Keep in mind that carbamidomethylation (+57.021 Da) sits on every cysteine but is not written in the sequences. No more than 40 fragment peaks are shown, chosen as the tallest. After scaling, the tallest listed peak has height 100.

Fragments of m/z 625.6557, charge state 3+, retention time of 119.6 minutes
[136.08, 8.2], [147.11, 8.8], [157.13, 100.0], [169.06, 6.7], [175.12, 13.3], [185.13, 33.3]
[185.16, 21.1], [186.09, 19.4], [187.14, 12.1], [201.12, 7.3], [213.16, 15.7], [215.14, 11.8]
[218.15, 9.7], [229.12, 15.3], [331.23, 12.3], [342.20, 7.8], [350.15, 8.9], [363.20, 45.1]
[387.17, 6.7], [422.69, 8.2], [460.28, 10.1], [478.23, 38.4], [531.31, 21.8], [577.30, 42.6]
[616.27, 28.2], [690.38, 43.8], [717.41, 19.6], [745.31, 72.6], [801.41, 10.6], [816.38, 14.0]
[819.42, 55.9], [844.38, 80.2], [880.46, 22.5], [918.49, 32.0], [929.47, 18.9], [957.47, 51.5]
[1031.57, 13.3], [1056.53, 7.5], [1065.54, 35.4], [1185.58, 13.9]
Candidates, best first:
#1 RETNDEVLVELVDTSR (confidence 99%)
Chemical formula: C77H131N23O31
Calculated mass: 1873.9381 Da
Matched intensity: 65%
Backbone bonds with an ion: 10 of 15
Source protein: Myosin-11 (nmy-1, Q20641)
Residues: 45-60
Neutral mass: 1873.945 Da
Order taken from the database: R1-D5, T14-S15
Interpreted peaks:
175.12	y1
185.16	int(VL-CO)
201.12	int(EV-CO)
213.16	int(VL)
229.12	int(EV)
342.20	int(EVL)
363.20	y3
422.69	b7++
478.23	y4
577.30	y5
616.27	b5
690.38	y6
745.31	b6
801.41	y7-H2O
816.38	a7
819.42	y7
844.38	b7
918.49	y8
929.47	a8
957.47	b8
1031.57	y9
1056.53	b9
1185.58	b10

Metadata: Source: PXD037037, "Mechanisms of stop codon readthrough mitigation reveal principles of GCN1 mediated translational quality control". The study covers Caenorhabditis elegans and Homo sapiens. The digestion used trypsin. Setup: Q Exactive HF, HCD.